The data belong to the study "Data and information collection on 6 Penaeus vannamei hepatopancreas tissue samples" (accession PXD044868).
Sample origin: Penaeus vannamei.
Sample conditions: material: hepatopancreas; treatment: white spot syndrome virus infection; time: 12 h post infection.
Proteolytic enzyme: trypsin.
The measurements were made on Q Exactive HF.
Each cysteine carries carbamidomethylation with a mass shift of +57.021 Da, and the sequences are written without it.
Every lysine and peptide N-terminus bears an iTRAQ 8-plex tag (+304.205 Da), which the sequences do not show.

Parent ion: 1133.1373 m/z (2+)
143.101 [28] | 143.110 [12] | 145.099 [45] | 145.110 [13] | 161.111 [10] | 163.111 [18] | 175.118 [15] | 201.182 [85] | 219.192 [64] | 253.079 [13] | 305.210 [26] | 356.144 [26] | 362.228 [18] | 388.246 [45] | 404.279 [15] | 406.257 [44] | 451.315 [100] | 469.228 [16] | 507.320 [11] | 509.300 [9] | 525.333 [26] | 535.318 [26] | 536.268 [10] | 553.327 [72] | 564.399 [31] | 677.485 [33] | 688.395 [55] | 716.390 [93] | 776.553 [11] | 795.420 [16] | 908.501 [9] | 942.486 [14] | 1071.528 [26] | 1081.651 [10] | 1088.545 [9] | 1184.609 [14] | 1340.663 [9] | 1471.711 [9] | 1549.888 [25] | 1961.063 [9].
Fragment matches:
305.210  tag ion
356.144  int. PEE
406.257  b1
451.315  y1
469.228  int. PEEI
525.333  a2
535.318  b2-H2O
553.327  b2
564.399  y2
677.485  y3
688.395  a3
716.390  b3
776.553  y4
942.486  b5
1071.528  b6
1081.651  y7
1184.609  b7
1340.663  b9-H2O
1471.711  b10-H2O
1549.888  y11
Proposed sequence: TFYPEEISSMVLIK
ID confidence: almost certain, 99%
Other candidates: none in contention
Precursor mass error: +0.6 ppm; Bonds covered: 10 of 13